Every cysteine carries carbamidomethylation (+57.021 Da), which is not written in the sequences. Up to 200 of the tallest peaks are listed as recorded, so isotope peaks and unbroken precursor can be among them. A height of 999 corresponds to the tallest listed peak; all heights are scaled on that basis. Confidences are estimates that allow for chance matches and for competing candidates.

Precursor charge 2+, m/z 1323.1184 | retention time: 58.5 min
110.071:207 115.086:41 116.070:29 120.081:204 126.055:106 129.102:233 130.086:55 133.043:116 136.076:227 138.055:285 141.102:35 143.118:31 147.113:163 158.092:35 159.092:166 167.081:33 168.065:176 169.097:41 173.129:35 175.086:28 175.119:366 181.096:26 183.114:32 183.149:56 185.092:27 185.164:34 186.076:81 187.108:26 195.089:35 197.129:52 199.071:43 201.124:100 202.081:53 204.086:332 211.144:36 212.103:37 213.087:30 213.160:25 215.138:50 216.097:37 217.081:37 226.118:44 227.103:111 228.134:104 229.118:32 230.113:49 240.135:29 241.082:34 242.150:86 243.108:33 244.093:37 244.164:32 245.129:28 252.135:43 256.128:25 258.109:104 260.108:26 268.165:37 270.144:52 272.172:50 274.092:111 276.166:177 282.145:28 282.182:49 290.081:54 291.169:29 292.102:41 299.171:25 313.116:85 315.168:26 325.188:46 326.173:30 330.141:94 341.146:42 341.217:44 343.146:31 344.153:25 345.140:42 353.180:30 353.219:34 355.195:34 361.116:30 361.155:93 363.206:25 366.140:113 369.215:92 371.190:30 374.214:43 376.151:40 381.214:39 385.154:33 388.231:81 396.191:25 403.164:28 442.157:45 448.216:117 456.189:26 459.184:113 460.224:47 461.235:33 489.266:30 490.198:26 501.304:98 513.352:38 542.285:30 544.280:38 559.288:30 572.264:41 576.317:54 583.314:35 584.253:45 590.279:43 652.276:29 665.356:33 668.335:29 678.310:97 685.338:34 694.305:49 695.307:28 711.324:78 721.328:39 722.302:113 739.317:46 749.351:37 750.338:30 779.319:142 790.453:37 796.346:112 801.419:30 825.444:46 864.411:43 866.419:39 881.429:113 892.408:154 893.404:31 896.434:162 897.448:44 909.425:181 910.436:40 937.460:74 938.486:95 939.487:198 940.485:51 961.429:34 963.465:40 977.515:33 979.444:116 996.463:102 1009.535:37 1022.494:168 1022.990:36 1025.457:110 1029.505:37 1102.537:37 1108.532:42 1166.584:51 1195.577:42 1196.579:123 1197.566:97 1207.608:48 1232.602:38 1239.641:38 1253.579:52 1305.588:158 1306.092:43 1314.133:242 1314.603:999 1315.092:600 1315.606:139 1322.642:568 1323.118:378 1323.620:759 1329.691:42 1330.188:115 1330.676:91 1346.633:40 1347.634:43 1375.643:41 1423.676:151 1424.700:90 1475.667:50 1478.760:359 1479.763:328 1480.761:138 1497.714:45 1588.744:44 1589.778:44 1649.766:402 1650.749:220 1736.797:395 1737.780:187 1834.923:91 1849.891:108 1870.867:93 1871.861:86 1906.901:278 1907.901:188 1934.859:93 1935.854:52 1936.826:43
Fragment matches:
  175.119 y1 +R
  448.216 y4 +GTD
  678.310 y6 +TE
  749.351 y7 +A
  1025.457 y9 +EF
  1253.579 y11 +VE
  1423.676 y13 +GI
  1649.766 y15 +PE
  1736.797 y16 +S
  1849.891 y17 +I
  1906.901 y18 +G
  1022.494 y19(2+) +H
  242.150 b2 +QL
  739.317 b6
  796.346 b7 +G
  909.425 b8 +I
  996.463 b9 +S
  158.092 y1-NH3
  385.154 b3-NH3
  456.189 b4-NH3
  584.253 b5-H2O
  722.302 b6-NH3
  779.319 b7-NH3
  892.408 b8-NH3
  979.444 b9-NH3
  1375.643 b13-NH3
  866.419 b16-H2O(2+)
  711.324 a6
  881.429 a8
  1314.133 precursor-H2O(2+)
  1314.603 precursor-NH3(2+)
  1323.118 precursor(2+)
  361.116 int CAE
  110.071 imm. H
  120.081 imm. F
  133.043 imm. C(cam)
  893.404 b8-NH3 isotope
  910.436 b8 isotope
  1022.990 y19(2+) isotope
  1323.620 precursor(2+) isotope
  1907.901 y18 isotope
Top candidate: QLCAEHGISPEGIVEEFATEGTDR
Probability: 99%
Formula: C111H173N31O42S
Matched intensity: 37%
Cleavages seen: 13 of 23
Residues the ladder does not order: Q1-L2, C3-E5, P10-E11, G12-I13, V14-E15, E16-F17, T19-E20, G21-D23

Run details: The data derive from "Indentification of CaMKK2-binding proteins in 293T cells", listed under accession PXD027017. Sample species: Homo sapiens. Sample details: strain: HEK293T; material: cells; genotype: overexpression of Flag-CaMKK2; treatment: pull-down with bait Flag-CaMKK2; extract: anti-Flag immunoprecipitate. Proteins were digested with trypsin. MS instrument: Q Exactive | fragmentation: HCD.